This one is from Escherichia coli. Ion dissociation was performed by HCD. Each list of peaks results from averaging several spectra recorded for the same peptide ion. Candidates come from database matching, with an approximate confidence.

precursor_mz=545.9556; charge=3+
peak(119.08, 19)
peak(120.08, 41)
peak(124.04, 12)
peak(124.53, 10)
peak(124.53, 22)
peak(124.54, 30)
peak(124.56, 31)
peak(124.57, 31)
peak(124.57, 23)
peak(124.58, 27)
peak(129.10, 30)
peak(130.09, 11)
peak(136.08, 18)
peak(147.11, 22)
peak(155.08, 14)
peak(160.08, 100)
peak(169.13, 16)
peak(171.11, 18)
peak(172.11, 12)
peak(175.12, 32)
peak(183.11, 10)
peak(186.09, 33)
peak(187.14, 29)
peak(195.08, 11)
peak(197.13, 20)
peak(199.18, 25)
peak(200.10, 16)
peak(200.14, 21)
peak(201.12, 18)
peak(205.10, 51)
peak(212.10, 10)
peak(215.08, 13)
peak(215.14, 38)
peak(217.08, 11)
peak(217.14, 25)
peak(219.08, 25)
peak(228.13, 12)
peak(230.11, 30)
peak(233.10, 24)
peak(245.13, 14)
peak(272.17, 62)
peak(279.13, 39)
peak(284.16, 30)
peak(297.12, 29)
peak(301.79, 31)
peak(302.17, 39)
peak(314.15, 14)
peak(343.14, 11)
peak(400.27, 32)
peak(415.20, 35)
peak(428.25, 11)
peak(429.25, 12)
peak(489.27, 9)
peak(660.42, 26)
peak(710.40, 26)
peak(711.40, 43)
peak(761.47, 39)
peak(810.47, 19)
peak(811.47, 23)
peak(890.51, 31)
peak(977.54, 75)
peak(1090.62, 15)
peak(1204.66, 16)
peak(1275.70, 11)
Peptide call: MTQANLSETLFKPR
Chance of being right: 99%
Modifications: none
Theoretical neutral mass: 1634.8450 Da
Backbone bonds with an ion: 11 of 13
Organism: Escherichia coli
Assignments:
mz,ion
977.54,y8
272.17,y2
205.10,a2
120.08,F immonium
761.47,y6
415.20,int(TQAN)
400.27,y3
175.12,y1
890.51,y7
660.42,y5
233.10,b2
1204.66,y10
1090.62,y9
314.15,int(QAN)
215.08,b2-H2O
343.14,b3-H2O
1275.70,y11
489.27,y8++